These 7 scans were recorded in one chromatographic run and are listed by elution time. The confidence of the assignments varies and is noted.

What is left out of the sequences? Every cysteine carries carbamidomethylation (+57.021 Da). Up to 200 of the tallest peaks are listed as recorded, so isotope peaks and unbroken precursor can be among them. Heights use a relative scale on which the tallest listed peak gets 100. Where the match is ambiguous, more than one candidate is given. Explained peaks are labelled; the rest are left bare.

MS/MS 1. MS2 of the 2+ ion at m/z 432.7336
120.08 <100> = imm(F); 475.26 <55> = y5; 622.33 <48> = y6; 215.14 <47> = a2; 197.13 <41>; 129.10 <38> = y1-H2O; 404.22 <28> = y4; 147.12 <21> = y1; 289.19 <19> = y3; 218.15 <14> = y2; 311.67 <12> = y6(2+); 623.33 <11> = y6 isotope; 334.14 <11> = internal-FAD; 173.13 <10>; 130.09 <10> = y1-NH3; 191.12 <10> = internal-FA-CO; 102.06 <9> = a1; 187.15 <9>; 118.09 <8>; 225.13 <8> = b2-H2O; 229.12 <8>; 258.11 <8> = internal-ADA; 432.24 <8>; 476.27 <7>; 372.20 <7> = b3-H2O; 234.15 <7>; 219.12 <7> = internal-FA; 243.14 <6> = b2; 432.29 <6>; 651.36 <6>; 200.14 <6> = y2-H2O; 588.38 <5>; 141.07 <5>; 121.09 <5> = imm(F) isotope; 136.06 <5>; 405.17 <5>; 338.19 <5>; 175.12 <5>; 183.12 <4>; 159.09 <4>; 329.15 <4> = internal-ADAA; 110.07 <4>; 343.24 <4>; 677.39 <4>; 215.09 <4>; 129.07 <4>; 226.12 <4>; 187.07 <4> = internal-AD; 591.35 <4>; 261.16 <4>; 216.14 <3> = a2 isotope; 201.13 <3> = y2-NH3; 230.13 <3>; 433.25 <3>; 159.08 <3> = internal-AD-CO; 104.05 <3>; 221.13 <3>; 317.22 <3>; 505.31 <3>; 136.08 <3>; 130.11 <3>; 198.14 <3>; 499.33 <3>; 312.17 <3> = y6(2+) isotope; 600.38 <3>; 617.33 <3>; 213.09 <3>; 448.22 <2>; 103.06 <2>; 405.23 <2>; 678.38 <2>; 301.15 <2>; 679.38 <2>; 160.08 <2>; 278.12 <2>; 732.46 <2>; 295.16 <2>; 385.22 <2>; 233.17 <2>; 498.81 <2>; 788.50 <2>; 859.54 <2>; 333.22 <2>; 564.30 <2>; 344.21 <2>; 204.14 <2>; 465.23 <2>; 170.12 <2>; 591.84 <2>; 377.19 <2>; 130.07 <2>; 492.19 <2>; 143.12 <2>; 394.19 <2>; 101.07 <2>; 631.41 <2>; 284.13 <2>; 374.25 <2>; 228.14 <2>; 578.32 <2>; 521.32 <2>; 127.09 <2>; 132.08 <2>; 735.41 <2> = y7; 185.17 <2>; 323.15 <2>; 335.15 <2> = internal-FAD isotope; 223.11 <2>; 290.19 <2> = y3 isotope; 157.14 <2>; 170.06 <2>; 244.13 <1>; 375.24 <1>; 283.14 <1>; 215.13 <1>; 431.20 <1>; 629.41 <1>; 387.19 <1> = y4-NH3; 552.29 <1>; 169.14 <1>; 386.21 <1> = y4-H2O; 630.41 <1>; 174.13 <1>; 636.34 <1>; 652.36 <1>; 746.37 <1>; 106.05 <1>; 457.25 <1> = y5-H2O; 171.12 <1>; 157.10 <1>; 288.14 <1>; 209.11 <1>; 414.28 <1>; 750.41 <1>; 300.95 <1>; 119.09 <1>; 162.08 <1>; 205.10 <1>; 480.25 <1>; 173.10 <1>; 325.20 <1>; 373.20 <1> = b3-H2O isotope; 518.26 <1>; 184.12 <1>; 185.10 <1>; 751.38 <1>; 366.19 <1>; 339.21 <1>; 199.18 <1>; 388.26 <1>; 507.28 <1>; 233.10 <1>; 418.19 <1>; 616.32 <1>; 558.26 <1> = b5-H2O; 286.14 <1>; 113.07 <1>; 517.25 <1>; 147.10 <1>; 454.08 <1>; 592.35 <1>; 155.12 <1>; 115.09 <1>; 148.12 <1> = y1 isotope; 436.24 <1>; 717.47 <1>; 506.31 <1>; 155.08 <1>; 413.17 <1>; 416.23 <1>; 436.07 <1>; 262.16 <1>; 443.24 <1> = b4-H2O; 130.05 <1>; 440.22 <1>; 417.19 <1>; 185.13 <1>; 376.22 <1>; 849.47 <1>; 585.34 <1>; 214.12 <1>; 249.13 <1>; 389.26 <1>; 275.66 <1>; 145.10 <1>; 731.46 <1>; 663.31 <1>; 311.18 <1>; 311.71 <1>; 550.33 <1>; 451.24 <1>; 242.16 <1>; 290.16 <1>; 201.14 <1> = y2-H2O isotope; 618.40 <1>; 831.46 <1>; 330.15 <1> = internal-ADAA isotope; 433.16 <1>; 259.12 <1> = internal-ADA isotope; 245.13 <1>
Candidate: ELFADAAK, probability 0.99
Further peaks fit a co-eluting peptide: LGGAHAAVITAVSK [z=3] - b2 171.12, b3 228.14, y2 234.15, y3 333.22, y5 505.31, b6 507.28, b7 578.32, b8 677.39, y7 717.47, y8 788.50

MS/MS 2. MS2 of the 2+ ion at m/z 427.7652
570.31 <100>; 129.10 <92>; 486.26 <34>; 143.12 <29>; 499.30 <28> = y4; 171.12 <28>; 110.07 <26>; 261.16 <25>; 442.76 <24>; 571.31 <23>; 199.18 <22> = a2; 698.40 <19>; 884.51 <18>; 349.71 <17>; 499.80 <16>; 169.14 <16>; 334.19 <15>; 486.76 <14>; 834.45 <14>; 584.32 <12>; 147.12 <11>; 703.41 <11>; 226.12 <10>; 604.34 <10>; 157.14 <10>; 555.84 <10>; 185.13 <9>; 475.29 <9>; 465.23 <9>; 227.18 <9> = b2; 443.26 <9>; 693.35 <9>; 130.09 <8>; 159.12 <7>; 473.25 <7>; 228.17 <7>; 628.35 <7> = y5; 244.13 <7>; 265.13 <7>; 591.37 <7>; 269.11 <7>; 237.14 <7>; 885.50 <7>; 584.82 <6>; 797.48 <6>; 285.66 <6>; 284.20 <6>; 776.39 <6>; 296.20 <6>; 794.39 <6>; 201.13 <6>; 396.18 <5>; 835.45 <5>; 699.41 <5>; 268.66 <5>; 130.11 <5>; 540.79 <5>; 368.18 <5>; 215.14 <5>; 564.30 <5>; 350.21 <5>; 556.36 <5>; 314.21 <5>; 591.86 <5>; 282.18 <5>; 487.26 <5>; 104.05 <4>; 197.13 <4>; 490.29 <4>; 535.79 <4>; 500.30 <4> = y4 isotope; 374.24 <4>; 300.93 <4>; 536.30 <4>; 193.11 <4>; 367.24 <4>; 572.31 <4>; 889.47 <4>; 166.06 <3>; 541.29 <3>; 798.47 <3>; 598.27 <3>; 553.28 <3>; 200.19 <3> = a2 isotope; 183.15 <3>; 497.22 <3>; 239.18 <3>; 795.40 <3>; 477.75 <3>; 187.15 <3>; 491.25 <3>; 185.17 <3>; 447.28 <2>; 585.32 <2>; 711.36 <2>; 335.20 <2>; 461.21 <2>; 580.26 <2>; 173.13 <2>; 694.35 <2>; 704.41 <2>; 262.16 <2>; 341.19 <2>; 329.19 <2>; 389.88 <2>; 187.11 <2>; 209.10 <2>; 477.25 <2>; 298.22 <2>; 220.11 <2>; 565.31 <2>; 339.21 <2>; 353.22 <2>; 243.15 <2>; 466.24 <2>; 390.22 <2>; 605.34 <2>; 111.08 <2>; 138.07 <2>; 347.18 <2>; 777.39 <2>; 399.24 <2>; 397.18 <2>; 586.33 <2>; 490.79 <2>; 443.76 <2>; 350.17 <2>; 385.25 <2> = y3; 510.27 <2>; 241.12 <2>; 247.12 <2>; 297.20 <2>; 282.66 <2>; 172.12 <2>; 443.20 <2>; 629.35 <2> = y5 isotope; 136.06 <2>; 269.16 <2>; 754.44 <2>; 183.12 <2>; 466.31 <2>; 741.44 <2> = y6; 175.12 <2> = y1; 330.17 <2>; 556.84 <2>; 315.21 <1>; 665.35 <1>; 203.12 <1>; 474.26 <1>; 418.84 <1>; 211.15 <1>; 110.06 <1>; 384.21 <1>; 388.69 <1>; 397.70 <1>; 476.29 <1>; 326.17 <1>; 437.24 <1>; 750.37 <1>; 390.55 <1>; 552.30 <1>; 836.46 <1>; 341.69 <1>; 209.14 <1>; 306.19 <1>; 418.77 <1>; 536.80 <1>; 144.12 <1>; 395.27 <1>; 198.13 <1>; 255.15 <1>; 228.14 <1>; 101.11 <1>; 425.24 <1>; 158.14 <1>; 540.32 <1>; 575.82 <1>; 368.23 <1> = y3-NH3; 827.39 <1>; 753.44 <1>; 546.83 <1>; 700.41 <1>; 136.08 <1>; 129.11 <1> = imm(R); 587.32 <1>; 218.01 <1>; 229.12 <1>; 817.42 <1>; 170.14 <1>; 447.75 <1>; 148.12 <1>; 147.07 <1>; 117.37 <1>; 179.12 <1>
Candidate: LIENPIR, probability 0.75

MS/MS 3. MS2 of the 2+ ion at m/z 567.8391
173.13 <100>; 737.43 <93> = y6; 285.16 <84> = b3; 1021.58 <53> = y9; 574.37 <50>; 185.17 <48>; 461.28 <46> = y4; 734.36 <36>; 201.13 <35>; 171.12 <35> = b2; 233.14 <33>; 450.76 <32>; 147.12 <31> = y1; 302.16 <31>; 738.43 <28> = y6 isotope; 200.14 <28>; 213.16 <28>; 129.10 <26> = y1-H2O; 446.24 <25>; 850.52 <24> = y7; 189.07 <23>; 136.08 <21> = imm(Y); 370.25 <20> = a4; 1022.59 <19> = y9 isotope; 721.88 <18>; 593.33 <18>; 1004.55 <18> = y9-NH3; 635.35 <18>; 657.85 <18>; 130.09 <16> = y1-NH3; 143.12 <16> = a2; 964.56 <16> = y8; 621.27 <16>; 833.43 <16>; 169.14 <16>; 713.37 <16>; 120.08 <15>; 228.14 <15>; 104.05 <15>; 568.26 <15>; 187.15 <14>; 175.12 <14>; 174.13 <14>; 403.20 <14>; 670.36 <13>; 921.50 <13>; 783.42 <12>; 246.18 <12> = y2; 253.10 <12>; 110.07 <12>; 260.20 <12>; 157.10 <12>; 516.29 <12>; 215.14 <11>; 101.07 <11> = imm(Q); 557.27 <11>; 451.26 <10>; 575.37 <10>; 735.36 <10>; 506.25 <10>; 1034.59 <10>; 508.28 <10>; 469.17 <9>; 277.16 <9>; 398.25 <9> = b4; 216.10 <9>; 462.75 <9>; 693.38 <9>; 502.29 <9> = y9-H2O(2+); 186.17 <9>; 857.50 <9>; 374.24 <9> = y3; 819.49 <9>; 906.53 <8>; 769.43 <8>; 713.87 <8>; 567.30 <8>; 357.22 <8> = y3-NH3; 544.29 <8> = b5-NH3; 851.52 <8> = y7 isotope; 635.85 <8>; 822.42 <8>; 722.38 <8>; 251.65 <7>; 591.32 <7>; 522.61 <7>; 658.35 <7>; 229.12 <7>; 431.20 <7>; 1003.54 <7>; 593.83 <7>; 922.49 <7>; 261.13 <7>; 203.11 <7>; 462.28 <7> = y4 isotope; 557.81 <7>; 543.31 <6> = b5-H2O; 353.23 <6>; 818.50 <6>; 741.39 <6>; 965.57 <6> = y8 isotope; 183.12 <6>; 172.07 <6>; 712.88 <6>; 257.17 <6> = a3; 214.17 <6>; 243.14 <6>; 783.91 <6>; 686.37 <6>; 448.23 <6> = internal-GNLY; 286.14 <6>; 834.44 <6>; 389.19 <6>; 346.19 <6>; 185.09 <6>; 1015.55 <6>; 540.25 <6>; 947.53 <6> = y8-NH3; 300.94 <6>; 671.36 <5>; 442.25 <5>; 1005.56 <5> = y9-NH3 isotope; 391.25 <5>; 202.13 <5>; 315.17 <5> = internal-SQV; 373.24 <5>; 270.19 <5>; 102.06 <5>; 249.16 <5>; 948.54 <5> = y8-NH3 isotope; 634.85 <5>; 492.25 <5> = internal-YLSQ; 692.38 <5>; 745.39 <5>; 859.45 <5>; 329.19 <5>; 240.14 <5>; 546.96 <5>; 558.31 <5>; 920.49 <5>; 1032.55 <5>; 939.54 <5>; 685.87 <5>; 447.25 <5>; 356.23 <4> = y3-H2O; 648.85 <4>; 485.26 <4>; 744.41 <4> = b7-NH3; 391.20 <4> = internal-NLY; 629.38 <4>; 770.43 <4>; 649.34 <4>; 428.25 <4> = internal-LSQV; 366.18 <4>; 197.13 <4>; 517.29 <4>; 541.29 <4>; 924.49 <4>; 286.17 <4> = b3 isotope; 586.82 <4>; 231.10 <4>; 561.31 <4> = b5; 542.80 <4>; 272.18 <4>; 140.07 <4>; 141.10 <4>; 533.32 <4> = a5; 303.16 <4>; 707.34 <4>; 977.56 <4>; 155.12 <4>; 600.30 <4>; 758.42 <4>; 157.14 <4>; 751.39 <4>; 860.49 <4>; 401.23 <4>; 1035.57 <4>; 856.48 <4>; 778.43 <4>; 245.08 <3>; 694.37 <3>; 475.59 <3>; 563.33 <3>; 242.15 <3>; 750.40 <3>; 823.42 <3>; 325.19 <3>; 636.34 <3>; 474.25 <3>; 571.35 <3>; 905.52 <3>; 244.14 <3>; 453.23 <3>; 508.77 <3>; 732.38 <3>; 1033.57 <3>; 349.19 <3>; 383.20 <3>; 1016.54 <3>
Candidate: IGNLYLSQVK, probability 0.99
Further peaks fit a co-eluting peptide: MGLVLDM(ox)SPR [z=2] - y1 175.12, b2 189.07, y2 272.18, b3 302.16, b4 401.23, y4 506.25, y5 621.27, y6 734.36, y7 833.43, y9 1003.54

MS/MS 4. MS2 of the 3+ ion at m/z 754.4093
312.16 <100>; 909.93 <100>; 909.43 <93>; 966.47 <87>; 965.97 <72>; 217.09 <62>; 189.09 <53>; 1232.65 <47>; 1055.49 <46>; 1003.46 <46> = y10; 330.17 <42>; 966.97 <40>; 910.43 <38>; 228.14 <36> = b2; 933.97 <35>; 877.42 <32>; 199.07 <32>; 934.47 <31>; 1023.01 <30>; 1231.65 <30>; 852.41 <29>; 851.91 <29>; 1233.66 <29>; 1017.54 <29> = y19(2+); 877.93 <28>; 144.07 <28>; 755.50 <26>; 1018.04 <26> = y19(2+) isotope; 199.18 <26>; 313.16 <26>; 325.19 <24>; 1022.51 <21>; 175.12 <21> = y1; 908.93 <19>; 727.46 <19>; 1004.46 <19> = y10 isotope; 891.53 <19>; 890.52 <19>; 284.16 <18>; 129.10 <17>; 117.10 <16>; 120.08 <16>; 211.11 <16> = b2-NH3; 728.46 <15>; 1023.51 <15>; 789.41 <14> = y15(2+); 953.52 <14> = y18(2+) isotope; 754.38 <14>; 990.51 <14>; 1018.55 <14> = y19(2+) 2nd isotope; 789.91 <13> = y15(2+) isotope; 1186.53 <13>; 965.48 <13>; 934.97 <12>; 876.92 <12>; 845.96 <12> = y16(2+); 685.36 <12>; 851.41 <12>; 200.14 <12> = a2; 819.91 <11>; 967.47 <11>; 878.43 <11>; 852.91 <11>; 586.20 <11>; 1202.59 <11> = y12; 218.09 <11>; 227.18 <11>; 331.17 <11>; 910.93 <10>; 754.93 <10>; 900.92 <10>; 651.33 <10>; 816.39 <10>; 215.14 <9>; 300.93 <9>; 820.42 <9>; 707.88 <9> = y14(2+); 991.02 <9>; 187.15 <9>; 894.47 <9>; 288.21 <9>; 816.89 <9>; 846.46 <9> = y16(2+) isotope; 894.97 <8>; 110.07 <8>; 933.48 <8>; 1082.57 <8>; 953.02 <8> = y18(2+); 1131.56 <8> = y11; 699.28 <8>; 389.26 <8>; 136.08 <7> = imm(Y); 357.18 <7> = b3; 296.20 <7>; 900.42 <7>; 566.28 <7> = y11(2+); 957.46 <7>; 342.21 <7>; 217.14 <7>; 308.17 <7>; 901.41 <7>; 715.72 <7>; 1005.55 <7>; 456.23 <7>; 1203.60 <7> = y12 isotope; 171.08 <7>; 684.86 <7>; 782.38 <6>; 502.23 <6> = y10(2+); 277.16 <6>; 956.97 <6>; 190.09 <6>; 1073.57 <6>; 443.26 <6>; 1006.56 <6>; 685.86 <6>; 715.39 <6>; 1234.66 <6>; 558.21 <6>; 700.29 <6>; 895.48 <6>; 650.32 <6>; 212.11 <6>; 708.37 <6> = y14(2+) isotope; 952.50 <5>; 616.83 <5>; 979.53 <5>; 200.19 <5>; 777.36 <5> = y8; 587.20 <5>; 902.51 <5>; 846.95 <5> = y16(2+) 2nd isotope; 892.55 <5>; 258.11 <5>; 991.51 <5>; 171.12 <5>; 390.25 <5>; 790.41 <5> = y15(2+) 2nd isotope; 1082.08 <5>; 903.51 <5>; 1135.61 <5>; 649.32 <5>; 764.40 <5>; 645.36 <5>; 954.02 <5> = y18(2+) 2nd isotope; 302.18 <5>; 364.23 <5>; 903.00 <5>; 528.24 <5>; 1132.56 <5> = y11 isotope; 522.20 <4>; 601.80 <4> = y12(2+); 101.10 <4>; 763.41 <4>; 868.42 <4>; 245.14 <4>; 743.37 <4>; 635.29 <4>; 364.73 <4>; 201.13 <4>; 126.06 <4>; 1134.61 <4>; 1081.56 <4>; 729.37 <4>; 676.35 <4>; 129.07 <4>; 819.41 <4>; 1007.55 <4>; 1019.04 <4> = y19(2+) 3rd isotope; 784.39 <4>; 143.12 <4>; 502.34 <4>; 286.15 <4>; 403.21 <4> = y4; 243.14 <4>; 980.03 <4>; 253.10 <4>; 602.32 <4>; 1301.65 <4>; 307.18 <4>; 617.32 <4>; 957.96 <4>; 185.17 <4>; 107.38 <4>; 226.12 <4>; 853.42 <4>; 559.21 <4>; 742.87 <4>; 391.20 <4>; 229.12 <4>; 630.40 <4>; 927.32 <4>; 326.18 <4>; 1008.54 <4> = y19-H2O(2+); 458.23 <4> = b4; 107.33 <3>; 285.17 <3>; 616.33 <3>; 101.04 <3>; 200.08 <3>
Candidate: VQETLLYLVAKPEGTSEGGNR, probability 0.99
Further peaks fit a co-eluting peptide: DTLLDAM(ox)DHPEDYPQLTIR [z=3] - b2 217.09, y2 288.21, b3 330.17, y3 389.26, b4 443.26, y4 502.34, y5 630.40, y6 727.46, y7 890.52, y8 1005.55, y10 1231.65

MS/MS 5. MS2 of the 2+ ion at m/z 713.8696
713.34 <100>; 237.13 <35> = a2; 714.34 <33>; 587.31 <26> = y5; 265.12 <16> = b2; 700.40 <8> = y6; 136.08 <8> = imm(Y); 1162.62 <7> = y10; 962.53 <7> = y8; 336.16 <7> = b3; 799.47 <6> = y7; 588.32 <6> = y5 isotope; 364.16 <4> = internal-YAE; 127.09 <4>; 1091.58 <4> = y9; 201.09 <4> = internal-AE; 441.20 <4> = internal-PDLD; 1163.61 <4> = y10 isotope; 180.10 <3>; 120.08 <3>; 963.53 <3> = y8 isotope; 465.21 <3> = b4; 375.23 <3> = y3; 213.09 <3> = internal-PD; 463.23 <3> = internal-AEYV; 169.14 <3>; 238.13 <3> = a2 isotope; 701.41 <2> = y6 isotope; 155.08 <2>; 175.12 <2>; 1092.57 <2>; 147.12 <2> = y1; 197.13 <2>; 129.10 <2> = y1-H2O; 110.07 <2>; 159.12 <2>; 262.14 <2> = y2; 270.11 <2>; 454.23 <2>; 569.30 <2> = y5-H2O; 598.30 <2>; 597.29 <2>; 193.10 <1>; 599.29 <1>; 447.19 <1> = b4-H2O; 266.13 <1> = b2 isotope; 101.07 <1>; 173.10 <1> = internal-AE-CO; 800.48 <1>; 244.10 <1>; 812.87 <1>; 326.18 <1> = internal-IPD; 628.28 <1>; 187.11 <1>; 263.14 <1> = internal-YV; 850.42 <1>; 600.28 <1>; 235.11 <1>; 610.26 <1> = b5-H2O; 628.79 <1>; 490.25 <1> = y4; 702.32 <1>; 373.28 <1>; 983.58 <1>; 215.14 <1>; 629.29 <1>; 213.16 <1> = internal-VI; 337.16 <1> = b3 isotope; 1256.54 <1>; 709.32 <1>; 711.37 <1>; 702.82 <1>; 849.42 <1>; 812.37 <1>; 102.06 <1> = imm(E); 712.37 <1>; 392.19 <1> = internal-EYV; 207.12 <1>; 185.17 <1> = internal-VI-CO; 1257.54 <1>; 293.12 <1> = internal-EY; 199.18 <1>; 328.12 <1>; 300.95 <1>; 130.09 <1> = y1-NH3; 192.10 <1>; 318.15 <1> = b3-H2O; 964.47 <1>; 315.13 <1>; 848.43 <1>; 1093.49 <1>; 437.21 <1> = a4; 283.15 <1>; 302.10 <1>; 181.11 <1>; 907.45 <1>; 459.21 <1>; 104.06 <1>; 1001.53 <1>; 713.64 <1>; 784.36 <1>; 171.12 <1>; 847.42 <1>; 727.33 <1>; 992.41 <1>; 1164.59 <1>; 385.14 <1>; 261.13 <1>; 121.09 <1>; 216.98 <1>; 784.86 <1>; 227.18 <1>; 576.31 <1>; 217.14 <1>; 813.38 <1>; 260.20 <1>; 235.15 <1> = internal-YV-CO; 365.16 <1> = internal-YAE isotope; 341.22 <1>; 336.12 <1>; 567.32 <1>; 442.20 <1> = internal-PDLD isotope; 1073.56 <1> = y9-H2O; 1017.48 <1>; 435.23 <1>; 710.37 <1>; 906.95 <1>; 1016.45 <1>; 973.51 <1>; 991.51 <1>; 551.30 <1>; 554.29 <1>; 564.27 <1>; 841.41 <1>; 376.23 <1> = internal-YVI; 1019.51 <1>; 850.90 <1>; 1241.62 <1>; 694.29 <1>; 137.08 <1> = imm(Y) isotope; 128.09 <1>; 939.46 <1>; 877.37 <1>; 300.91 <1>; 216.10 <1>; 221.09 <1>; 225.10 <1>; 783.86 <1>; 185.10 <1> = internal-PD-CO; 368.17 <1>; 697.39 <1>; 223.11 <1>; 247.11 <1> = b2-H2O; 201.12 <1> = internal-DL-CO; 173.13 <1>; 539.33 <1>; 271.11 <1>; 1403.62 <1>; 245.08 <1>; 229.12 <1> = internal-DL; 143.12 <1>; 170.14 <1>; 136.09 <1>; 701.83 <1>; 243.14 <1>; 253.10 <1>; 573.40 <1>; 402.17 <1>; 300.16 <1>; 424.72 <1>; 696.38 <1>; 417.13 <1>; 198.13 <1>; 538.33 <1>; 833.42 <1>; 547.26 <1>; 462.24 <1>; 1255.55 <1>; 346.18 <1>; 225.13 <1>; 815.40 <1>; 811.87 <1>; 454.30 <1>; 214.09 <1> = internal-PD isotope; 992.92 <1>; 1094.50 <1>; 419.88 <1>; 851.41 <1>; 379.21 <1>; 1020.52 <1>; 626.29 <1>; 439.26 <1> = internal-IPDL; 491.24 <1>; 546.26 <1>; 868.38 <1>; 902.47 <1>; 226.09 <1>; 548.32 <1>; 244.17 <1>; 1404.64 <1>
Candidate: TYAEYVIPDLDK, probability 0.99
Further peaks fit a co-eluting peptide: GPDDEGYFYEDHISMGFR [z=3] - b2 155.08, y1 175.12, b3 270.11, y3 379.21, b4 385.14, y5 597.29

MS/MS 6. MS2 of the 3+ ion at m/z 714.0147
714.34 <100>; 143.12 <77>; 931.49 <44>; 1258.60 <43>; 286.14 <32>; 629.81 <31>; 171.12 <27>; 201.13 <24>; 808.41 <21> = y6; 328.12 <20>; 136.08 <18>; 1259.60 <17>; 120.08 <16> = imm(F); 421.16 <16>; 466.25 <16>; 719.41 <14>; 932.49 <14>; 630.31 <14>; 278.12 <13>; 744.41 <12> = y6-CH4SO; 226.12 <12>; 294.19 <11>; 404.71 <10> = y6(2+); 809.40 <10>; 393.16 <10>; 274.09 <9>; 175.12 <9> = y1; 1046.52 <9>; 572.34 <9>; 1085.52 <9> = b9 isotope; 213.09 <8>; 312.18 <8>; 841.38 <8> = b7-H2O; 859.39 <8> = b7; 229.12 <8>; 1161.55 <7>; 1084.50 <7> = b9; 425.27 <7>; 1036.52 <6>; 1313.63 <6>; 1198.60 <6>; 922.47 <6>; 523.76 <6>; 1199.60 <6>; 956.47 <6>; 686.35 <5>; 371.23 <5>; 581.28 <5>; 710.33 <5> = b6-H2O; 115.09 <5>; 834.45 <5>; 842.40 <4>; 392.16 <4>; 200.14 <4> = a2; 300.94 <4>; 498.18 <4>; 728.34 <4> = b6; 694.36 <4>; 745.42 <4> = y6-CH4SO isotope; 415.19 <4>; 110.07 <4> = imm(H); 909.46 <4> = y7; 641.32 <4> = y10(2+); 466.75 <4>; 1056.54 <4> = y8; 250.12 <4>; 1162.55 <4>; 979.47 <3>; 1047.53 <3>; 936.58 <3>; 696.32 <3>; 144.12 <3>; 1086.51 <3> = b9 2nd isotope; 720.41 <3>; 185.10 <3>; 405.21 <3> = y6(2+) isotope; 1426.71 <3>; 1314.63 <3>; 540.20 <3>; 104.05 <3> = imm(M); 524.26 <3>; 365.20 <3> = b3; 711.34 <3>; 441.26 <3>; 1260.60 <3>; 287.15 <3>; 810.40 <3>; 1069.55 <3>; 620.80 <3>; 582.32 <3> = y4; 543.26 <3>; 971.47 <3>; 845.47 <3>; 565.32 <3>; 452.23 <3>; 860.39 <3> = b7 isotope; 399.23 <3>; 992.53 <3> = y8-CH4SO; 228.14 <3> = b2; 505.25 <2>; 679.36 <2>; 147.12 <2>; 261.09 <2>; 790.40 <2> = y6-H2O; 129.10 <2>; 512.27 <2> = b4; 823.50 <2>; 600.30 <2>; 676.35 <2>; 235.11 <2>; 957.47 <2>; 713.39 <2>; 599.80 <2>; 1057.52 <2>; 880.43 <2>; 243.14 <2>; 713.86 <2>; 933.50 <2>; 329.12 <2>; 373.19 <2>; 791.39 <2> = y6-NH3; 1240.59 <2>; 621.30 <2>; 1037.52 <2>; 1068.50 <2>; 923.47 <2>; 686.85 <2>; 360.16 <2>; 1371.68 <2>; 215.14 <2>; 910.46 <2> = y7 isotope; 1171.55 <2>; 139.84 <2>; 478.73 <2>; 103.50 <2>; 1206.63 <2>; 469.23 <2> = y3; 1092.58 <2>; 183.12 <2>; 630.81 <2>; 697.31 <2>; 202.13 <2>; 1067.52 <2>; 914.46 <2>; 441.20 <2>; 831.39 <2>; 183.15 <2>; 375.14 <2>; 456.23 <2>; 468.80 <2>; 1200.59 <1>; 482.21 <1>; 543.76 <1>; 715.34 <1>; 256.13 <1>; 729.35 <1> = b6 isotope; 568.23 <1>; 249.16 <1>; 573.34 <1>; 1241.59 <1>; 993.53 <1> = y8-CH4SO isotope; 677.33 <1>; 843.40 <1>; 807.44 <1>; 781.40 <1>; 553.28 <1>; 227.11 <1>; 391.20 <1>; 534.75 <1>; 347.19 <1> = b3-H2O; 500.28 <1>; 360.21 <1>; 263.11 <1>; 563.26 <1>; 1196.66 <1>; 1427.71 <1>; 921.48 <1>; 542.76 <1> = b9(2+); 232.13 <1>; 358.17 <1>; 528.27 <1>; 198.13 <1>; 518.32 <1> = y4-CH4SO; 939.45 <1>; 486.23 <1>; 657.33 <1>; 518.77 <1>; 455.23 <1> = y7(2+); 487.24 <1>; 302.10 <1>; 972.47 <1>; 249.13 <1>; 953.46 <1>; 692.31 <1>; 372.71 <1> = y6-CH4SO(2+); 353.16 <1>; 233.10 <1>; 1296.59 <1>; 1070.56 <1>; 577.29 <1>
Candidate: NLHFESMPQFTPELFM(ox)R, probability 0.99

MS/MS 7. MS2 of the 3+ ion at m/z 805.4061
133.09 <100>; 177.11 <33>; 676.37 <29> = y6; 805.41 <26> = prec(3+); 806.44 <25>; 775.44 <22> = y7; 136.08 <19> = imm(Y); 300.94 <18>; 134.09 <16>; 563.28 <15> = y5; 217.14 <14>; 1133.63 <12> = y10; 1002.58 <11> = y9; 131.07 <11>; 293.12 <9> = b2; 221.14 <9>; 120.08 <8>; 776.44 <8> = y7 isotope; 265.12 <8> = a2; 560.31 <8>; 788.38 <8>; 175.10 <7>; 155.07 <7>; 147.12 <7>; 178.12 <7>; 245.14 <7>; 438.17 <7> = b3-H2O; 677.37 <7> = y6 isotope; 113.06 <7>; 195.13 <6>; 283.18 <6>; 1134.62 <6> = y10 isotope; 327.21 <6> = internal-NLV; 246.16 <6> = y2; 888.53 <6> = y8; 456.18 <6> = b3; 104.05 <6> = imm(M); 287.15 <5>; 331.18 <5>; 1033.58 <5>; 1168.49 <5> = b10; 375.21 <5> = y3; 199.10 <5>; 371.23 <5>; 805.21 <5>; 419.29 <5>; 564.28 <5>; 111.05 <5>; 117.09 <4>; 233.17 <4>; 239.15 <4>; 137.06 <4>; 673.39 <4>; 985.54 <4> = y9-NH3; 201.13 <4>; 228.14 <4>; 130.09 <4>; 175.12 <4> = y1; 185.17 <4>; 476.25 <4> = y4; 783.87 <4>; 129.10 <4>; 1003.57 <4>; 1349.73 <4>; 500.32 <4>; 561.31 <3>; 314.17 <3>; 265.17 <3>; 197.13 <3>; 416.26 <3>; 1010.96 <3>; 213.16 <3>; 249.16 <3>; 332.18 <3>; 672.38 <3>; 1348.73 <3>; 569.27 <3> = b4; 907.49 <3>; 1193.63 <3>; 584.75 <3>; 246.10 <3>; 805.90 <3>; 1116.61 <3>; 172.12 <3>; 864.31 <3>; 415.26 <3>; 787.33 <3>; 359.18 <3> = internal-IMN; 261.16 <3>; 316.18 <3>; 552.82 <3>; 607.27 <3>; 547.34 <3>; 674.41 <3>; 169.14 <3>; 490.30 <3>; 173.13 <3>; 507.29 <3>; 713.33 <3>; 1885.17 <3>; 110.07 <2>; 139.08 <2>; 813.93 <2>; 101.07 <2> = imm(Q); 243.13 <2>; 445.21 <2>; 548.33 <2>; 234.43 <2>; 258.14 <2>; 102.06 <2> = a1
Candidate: EYYINDAGNQIMNLVLSTEAR, probability 0.99

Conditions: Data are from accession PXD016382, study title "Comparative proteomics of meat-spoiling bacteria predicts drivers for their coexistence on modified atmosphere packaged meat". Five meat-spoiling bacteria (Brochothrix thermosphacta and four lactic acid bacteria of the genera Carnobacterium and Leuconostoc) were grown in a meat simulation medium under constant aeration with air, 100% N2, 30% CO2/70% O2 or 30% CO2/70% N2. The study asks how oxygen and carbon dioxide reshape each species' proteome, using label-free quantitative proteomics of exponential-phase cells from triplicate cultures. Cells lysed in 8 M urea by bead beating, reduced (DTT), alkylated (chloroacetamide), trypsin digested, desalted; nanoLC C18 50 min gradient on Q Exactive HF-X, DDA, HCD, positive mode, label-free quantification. Experimental condition: material: bacterial cells; medium: meat simulation medium; time: exponential growth phase. The proteins had been digested by trypsin. Spectra were recorded on Q Exactive HF-X using HCD fragmentation.